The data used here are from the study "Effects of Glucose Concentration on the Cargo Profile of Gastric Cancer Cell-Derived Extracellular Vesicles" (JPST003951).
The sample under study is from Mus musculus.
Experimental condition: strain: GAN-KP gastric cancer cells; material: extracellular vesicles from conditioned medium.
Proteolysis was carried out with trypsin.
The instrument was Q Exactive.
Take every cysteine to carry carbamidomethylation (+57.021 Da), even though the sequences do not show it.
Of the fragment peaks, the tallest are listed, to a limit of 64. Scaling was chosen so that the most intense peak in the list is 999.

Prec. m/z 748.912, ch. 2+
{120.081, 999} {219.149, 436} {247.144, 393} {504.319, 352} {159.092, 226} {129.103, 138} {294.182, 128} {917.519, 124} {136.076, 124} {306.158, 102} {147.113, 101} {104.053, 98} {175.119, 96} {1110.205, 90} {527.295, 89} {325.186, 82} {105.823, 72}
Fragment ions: immonium F 120.081, y1-H2O 129.103, y1 147.113, immonium W 159.092, a2 219.149, b2 247.144, y2 294.182, LNP internal 325.186, y4 504.319, y7 917.519
Candidates:
1) VFFWWLNPLFK (0.99)
Mods: none
Theoretical neutral mass: 1495.8016 Da
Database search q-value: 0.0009